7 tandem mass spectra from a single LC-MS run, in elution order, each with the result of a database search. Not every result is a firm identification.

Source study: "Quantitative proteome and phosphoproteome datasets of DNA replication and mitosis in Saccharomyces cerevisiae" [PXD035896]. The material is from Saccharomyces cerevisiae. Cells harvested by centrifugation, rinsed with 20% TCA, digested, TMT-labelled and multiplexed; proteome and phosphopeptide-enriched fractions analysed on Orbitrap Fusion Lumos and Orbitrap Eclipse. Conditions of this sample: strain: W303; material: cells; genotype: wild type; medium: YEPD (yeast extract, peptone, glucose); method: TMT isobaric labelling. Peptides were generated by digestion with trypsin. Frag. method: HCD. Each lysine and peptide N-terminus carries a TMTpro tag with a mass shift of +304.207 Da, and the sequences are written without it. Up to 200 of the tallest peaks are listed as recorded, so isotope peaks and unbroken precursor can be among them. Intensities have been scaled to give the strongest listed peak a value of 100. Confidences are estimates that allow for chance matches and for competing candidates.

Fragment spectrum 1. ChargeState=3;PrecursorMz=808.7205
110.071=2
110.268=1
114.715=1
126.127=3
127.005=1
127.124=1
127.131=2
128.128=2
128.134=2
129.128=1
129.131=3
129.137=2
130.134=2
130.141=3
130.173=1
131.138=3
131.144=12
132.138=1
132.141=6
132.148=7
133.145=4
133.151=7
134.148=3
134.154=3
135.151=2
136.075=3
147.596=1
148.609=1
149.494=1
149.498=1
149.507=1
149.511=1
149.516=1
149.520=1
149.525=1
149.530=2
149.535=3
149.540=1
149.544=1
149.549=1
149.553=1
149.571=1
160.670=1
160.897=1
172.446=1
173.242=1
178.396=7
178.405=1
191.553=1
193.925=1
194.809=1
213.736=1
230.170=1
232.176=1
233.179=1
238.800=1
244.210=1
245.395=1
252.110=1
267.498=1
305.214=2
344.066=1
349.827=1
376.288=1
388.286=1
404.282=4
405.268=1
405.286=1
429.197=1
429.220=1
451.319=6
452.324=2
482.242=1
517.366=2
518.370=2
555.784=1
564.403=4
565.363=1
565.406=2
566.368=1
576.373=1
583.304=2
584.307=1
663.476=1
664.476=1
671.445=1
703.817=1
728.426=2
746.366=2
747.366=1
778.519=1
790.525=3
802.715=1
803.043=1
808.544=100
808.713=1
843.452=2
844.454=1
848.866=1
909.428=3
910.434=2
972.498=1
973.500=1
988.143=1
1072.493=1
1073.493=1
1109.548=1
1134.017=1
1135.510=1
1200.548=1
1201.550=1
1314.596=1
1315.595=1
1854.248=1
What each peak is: 451.319: y1, 565.363: y2, 728.426: y3, 843.452: y4, 972.498: y5, 1109.548: y6, 583.304: b2, 746.366: b3, 909.428: b4, 1072.493: b5, 1200.548: b6, 1314.596: b7, 802.715: parent-17^3, 110.071: imm H, 136.075: imm Y, 305.214: intact tag, 126.127: tag reporter, 127.124: tag reporter, 127.131: tag reporter, 128.128: tag reporter, 128.134: tag reporter, 129.128: tag reporter, 129.131: tag reporter, 129.137: tag reporter, 130.134: tag reporter, 130.141: tag reporter, 131.138: tag reporter, 131.144: tag reporter, 132.138: tag reporter, 132.141: tag reporter, 132.148: tag reporter, 133.145: tag reporter, 133.151: tag reporter, 134.148: tag reporter, 134.154: tag reporter, 135.151: tag reporter, 452.324: y1 isotope, 566.368: y2 isotope, 584.307: b2 isotope, 747.366: b3 isotope, 803.043: parent-17^3 isotope, 844.454: y4 isotope, 910.434: b4 isotope, 973.500: y5 isotope, 1073.493: b5 isotope, 1201.550: b6 isotope, 1315.595: b7 isotope
Assignment: YDYYYQNHEDYNK selected as M+1 (confident)
Molecular formula: C99[13C]14H153N21[15N]4O34 | Theoretical neutral mass: 2422.1363 Da | Backbone bonds with an ion: 11 of 12 | Species: Saccharomyces cerevisiae

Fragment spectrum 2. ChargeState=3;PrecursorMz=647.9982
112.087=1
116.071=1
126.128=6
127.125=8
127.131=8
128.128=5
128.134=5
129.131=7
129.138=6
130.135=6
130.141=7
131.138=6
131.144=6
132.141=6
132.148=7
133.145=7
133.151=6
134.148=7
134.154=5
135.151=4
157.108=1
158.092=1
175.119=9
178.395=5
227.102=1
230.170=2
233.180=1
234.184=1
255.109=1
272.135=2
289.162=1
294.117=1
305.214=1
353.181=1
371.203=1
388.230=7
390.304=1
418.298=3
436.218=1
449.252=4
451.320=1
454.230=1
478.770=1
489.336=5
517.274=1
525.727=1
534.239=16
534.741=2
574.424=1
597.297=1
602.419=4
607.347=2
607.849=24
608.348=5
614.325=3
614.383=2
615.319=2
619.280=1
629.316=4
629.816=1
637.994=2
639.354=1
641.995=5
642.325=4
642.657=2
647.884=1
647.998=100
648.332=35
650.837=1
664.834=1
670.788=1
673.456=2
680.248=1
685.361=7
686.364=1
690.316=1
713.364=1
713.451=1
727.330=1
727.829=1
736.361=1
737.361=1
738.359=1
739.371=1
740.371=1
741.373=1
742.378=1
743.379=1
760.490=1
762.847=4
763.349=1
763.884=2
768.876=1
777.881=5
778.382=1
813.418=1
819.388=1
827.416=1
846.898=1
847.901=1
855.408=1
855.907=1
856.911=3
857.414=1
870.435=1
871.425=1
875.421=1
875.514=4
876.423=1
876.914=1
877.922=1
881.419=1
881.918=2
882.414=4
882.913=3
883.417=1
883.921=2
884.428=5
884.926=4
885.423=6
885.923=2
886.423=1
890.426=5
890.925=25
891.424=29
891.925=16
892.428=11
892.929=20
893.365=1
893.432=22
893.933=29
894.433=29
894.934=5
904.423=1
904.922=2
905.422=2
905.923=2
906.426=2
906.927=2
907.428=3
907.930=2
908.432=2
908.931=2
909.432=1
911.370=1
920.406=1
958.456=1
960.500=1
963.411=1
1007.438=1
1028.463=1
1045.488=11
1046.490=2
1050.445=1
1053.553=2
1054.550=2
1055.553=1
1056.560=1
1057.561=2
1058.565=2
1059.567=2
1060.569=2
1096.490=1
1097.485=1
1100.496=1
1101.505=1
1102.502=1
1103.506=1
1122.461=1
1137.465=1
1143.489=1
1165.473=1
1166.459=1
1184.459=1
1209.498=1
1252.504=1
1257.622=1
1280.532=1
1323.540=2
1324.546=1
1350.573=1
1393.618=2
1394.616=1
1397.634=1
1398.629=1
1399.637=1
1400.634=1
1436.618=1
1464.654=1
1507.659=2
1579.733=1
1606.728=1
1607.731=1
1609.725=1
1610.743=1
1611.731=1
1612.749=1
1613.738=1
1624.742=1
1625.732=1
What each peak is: 175.119: y1, 289.162: y2, 388.230: y3, 517.274: y4, 614.325: y5, 685.361: y6, 871.425: y8, 436.218: y8^2, 958.456: y9, 1045.488: y10, 670.788: y13^2, 727.330: y14^2, 762.847: y15^2, 418.298: b1, 489.336: b2, 602.419: b3, 673.456: b4, 760.490: b5, 1257.622: b10, 157.108: y1-18, 158.092: y1-17, 272.135: y2-17, 371.203: y3-17, 597.297: y5-17, 1028.463: y10-17, 1165.473: y11-17, 1252.504: y12-17, 1323.540: y13-17, 1436.618: y14-17, 1507.659: y15-17, 1053.553: b8-18, 390.304: a1, 574.424: a3, 641.995: parent-18^3, 647.998: parent^3, 112.087: imm R-17, 305.214: intact tag, 126.128: tag reporter, 127.125: tag reporter, 127.131: tag reporter, 128.128: tag reporter, 128.134: tag reporter, 129.131: tag reporter, 129.138: tag reporter, 130.135: tag reporter, 130.141: tag reporter, 131.138: tag reporter, 131.144: tag reporter, 132.141: tag reporter, 132.148: tag reporter, 133.145: tag reporter, 133.151: tag reporter, 134.148: tag reporter, 134.154: tag reporter, 135.151: tag reporter, 642.325: parent-18^3 isotope, 642.657: parent-18^3 2nd isotope, 648.332: parent^3 isotope, 686.364: y6 isotope, 727.829: y14^2 isotope, 763.349: y15^2 isotope, 1046.490: y10 isotope, 1054.550: b8-18 isotope, 1055.553: b8-18 2nd isotope, 1324.546: y13-17 isotope
Assignment: LAIASDSSGEAPEVNR + a sodium ion in place of a proton (+21.982 Da) (site open) (probable)
Species: Saccharomyces cerevisiae

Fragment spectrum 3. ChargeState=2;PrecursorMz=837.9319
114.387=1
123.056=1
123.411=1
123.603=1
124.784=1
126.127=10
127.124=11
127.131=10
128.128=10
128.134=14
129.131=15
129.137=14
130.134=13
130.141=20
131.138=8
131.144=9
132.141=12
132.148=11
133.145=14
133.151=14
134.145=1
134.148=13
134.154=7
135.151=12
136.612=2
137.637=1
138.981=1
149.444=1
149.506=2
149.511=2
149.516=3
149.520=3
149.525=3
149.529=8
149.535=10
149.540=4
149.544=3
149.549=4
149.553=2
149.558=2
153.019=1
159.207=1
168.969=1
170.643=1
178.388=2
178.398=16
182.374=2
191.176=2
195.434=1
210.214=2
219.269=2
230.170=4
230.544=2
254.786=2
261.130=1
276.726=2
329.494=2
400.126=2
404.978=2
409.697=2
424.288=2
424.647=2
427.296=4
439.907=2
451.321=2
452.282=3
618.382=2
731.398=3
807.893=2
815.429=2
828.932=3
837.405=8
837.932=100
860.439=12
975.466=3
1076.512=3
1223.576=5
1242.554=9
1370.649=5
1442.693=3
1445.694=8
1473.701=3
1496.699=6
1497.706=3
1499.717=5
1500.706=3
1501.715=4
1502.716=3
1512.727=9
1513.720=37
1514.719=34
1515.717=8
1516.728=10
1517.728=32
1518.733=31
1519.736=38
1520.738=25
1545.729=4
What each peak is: 451.321: y1, 860.439: y5, 975.466: y6, 1076.512: y7, 1223.576: y8, 452.282: b1, 815.429: b4, 424.288: a1, 828.932: parent-18^2, 837.932: parent^2, 126.127: tag reporter, 127.124: tag reporter, 127.131: tag reporter, 128.128: tag reporter, 128.134: tag reporter, 129.131: tag reporter, 129.137: tag reporter, 130.134: tag reporter, 130.141: tag reporter, 131.138: tag reporter, 131.144: tag reporter, 132.141: tag reporter, 132.148: tag reporter, 133.145: tag reporter, 133.151: tag reporter, 134.145: tag reporter, 134.148: tag reporter, 134.154: tag reporter, 135.151: tag reporter
Assignment: FFTDENSGK + a sodium ion in place of a proton (+21.982 Da) (site open) (possible)

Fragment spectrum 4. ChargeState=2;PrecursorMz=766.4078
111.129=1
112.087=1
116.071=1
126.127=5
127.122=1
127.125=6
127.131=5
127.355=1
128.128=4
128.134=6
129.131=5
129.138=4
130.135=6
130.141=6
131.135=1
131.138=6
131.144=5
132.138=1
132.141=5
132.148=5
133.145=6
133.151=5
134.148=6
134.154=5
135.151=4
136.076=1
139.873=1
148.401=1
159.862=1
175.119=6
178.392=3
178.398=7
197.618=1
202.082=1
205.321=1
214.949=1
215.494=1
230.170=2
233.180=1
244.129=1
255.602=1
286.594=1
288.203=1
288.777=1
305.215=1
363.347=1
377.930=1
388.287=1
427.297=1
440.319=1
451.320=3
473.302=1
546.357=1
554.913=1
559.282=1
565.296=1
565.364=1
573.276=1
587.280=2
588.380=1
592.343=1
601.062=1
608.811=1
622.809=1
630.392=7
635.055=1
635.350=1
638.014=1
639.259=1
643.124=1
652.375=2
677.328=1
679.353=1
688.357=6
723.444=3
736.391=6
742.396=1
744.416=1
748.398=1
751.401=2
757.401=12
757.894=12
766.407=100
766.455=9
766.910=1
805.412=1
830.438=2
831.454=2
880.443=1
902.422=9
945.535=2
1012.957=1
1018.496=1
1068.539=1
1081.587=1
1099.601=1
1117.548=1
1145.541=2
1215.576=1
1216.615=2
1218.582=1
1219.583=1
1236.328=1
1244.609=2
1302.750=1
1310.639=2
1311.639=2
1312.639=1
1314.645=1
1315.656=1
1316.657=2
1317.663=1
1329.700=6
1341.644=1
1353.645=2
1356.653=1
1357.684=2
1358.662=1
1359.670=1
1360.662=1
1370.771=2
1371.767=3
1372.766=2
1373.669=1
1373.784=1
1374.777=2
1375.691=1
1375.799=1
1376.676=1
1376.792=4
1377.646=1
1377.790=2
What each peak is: 175.119: y1, 288.203: y2, 630.392: y6, 945.535: y9, 587.280: b2, 902.422: b5, 1145.541: b8, 1244.609: b9, 1357.684: b10, 559.282: a2, 1117.548: a8, 1216.615: a9, 1329.700: a10, 757.401: parent-18^2, 766.407: parent^2, 244.129: int GSV, 112.087: imm R-17, 305.215: intact tag, 126.127: tag reporter, 127.122: tag reporter, 127.125: tag reporter, 127.131: tag reporter, 128.128: tag reporter, 128.134: tag reporter, 129.131: tag reporter, 129.138: tag reporter, 130.135: tag reporter, 130.141: tag reporter, 131.135: tag reporter, 131.138: tag reporter, 131.144: tag reporter, 132.138: tag reporter, 132.141: tag reporter, 132.148: tag reporter, 133.145: tag reporter, 133.151: tag reporter, 134.148: tag reporter, 134.154: tag reporter, 135.151: tag reporter, 766.910: parent^2 isotope
Assignment: MELSDGSVVIR with a sodium ion in place of a proton (+21.982 Da); the site is not settled (probable)
Species: Saccharomyces cerevisiae

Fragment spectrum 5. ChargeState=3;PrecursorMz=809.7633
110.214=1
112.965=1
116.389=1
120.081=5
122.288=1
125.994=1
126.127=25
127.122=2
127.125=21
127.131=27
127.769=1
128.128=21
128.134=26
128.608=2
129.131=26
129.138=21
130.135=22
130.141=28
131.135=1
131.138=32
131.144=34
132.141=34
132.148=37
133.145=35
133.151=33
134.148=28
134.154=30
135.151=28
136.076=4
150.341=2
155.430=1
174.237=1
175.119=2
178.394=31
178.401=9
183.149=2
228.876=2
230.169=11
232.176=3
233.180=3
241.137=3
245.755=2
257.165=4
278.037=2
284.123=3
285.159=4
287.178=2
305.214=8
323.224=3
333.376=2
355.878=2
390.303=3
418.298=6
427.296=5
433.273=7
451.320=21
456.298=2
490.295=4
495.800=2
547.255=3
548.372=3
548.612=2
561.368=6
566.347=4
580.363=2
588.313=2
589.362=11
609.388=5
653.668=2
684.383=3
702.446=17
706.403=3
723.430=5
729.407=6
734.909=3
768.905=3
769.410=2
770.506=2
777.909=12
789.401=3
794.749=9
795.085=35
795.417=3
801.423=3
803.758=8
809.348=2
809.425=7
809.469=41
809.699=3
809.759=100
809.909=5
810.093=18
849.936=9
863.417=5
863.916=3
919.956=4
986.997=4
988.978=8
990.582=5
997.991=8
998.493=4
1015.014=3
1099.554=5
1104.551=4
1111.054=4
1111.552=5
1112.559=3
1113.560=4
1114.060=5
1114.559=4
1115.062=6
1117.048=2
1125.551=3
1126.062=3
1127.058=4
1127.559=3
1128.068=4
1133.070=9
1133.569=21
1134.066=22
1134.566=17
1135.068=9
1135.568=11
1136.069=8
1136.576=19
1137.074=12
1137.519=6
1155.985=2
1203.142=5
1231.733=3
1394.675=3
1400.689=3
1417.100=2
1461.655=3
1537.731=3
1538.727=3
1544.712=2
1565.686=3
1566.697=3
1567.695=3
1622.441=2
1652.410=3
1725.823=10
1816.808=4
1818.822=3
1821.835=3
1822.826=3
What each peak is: 451.320: y1, 566.347: y2, 729.407: y3, 1725.823: y12, 863.417: y12^2, 919.956: y13^2, 433.273: b1, 490.295: b2, 589.362: b3, 702.446: b4, 1231.733: b9, 561.368: a3, 803.758: parent-18^3, 809.759: parent^3, 120.081: imm F, 136.076: imm Y, 305.214: intact tag, 126.127: tag reporter, 127.122: tag reporter, 127.125: tag reporter, 127.131: tag reporter, 128.128: tag reporter, 128.134: tag reporter, 129.131: tag reporter, 129.138: tag reporter, 130.135: tag reporter, 130.141: tag reporter, 131.135: tag reporter, 131.138: tag reporter, 131.144: tag reporter, 132.141: tag reporter, 132.148: tag reporter, 133.145: tag reporter, 133.151: tag reporter, 134.148: tag reporter, 134.154: tag reporter, 135.151: tag reporter, 810.093: parent^3 isotope, 863.916: y12^2 isotope
Assignment: QGVLPLTFANESDYDK plus a sodium ion in place of a proton (+21.982 Da), site not determined (probable)
Species: Saccharomyces cerevisiae

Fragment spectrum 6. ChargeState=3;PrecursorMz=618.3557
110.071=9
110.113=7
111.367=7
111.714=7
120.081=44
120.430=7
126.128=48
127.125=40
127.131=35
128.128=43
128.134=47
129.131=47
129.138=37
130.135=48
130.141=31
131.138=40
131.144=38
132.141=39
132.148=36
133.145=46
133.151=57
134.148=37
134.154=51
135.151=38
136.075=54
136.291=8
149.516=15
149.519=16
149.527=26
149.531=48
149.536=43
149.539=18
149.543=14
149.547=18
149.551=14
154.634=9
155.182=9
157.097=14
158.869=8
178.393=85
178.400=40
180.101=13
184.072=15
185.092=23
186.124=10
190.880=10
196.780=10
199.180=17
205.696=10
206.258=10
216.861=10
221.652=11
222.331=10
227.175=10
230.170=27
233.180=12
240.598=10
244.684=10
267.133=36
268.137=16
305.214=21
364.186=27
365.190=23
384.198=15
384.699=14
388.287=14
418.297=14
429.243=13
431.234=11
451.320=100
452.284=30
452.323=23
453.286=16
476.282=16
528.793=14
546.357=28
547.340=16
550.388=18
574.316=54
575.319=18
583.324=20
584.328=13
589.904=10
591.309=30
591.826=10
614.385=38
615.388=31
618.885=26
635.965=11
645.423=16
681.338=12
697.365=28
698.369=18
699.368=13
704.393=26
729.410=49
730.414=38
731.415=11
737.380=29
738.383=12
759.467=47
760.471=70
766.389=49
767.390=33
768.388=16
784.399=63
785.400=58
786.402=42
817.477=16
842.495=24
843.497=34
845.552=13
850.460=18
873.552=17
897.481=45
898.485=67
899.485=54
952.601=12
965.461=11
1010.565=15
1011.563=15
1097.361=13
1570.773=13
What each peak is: 451.320: y1, 614.385: y2, 729.410: y3, 842.495: y4, 452.284: b1, 583.324: b2, 697.365: b3, 784.399: b4, 897.481: b5, 1010.565: b6, 766.389: b4-18, 120.081: imm F, 136.075: imm Y, 305.214: intact tag, 126.128: tag reporter, 127.125: tag reporter, 127.131: tag reporter, 128.128: tag reporter, 128.134: tag reporter, 129.131: tag reporter, 129.138: tag reporter, 130.135: tag reporter, 130.141: tag reporter, 131.138: tag reporter, 131.144: tag reporter, 132.141: tag reporter, 132.148: tag reporter, 133.145: tag reporter, 133.151: tag reporter, 134.148: tag reporter, 134.154: tag reporter, 135.151: tag reporter, 452.323: y1 isotope, 453.286: b1 isotope, 584.328: b2 isotope, 615.388: y2 isotope, 698.369: b3 isotope, 699.368: b3 2nd isotope, 730.414: y3 isotope, 731.415: y3 2nd isotope, 767.390: b4-18 isotope, 768.388: b4-18 2nd isotope, 785.400: b4 isotope, 786.402: b4 2nd isotope, 843.497: y4 isotope, 898.485: b5 isotope, 899.485: b5 2nd isotope, 1011.563: b6 isotope
Assignment: FMNSLILDYK selected as M+1 (confident)
Molecular formula: C74[13C]14H140N14[15N]4O22S | Theoretical neutral mass: 1851.0461 Da | Backbone bonds with an ion: 9 of 9 | Species: Saccharomyces cerevisiae

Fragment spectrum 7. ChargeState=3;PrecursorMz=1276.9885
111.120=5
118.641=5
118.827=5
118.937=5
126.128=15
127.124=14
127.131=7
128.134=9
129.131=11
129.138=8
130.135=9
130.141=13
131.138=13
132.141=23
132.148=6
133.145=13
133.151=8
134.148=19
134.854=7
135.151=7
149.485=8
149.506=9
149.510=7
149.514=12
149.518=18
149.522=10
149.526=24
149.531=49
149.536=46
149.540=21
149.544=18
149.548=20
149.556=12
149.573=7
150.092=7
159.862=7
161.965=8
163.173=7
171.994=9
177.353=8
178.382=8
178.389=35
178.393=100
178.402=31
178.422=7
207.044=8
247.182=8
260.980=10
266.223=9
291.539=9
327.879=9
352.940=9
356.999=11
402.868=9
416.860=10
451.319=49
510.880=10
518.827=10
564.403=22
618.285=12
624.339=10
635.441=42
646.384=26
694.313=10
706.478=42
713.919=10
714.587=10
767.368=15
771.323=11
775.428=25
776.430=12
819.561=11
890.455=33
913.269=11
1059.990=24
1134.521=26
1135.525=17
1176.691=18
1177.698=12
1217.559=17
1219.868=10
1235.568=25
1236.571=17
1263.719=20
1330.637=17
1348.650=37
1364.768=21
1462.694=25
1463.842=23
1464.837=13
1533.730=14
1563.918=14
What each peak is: 451.319: y1, 564.403: y2, 635.441: y3, 706.478: y4, 819.561: y5, 1176.691: y9, 1263.719: y10, 1364.768: y11, 1463.842: y12, 646.384: b4, 775.428: b5, 890.455: b6, 1134.521: b8, 1235.568: b9, 1348.650: b10, 1462.694: b11, 1533.730: b12, 1217.559: b9-18, 1330.637: b10-18, 126.128: tag reporter, 127.124: tag reporter, 127.131: tag reporter, 128.134: tag reporter, 129.131: tag reporter, 129.138: tag reporter, 130.135: tag reporter, 130.141: tag reporter, 131.138: tag reporter, 132.141: tag reporter, 132.148: tag reporter, 133.145: tag reporter, 133.151: tag reporter, 134.148: tag reporter, 135.151: tag reporter, 776.430: b5 isotope, 1135.525: b8 isotope, 1177.698: y9 isotope, 1236.571: b9 isotope, 1464.837: y12 isotope
Assignment: GGNIEDEDTINANEDNLFVVTSN(+0.98)GNALAAIK selected as M+1 (likely); else GGNIEDEDTINANEDNLFVVTSNGN(+0.98)ALAAIK selected as M+1 (unlikely)
Species: Saccharomyces cerevisiae